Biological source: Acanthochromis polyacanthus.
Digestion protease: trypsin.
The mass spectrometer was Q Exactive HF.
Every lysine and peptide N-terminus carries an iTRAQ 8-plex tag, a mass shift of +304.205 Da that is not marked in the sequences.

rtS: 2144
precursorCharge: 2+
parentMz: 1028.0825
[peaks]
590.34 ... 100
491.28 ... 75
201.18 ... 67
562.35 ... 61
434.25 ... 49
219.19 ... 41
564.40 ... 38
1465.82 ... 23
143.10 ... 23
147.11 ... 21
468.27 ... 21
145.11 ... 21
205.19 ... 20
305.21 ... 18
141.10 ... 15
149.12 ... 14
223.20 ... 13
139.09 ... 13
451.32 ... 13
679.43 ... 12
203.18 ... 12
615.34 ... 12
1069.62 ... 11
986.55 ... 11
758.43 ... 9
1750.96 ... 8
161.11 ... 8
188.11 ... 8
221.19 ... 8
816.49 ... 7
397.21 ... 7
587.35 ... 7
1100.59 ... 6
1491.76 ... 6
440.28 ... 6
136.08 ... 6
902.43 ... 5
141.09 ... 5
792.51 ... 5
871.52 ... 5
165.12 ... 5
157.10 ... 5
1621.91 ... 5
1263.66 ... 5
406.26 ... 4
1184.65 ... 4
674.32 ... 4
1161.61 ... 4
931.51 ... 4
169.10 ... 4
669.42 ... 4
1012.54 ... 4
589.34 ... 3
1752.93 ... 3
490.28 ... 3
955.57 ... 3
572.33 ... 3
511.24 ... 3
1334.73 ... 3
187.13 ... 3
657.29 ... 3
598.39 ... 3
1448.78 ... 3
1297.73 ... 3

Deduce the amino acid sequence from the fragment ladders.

Charge 2+ and m/z 1028.0825 put the neutral mass of the precursor at 2054.150 Da.

y series (read from the C-terminus; start 19.018, water plus a proton):
y2 564.40: +545.38 = a gap that could be K(+304.21) + L/I
y3 679.43: +115.03 = D
y4 792.51: +113.08 = L/I
y5 955.57: +163.06 = Y
y6 1069.62: +114.05 = N
y7 1184.65: +115.03 = D
y8 1297.73: +113.08 = L/I
y10 1465.82: +168.09 = a gap that could be A + P
y? 1621.91: +156.09 = a gap that could be R, or G + V
The whole peptide (MH+) lies 433.25 above the last y ion, matching E with the terminal +304.21

b ladder from the N-terminus, baseline proton = 1.007:
b1 434.25: +433.24 = E with the terminal +304.21
b2 491.28: +57.03 = G
b3 590.34: +99.06 = V
b5 758.43: +168.09 = a gap that could be A + P
b6 871.52: +113.09 = L/I
b7 986.55: +115.03 = D
b8 1100.59: +114.04 = N
b9 1263.66: +163.07 = Y
b11 1491.76: +228.10 = a gap that could be D + L/I, or E + V, or M + P, or N + N
What remains between the final b ion and the whole peptide (MH+, less water)? 545.39 = a gap that could be K(+304.21) + L/I

Combined: EGV[gap 168.09]LDNYLD[gap 545.38]. These steps give only the mass of each gap. Each L may be isoleucine.

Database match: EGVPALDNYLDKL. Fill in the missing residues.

- PA: calculated 168.090, observed 168.09
- K[iTRAQ8plex]L: calculated 545.384, observed 545.38
Total: 2054.151 Da calculated, 2054.150 Da from the precursor.

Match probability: 0.99
Fragment annotation:
  590.34 b3
  491.28 b2
  562.35 a3
  434.25 b1
  564.40 y2
  1465.82 y10
  305.21 whole tag
  141.10 internal PA-CO
  679.43 y3
  1069.62 y6
  986.55 b7
  758.43 b5
  397.21 internal PALD
  1100.59 b8
  1491.76 b11
  136.08 Y immonium
  792.51 y4
  871.52 b6
  157.10 internal GV
  1621.91 y12
  1263.66 b9
  406.26 a1
  1184.65 y7
  674.32 internal PALDNY
  169.10 internal PA
  955.57 y5
  572.33 b3-H2O
  1448.78 y10-NH3
  1297.73 y8